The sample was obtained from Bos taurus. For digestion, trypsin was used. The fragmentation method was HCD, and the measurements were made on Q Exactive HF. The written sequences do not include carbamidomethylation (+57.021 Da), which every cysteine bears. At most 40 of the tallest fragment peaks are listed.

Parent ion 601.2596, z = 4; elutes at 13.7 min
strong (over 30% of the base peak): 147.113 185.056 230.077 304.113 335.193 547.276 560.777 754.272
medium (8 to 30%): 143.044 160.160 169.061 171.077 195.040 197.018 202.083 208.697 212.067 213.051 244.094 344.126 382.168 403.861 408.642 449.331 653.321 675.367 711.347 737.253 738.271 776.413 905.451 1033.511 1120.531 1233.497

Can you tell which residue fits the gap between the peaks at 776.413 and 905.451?
The residue matching the gap of 129.038 is glutamate (E), residue mass 129.043.

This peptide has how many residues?
Its length is 23 residues.

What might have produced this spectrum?
DNSEHNGPMDGQSGAETKPDSTK
Estimated probability: 0.99

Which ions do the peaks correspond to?
147.113 → y1
335.193 → y3
547.276 → y5
675.367 → y6
776.413 → y7
905.451 → y8
1033.511 → y10
1120.531 → y11
560.777 → y11^2+
653.321 → y13^2+
230.077 → b2
754.272 → b7
212.067 → b2-18
213.051 → b2-17
737.253 → b7-17
202.083 → a2
304.113 → internal DST
344.126 → internal PMD

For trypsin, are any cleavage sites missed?
The peptide contains none.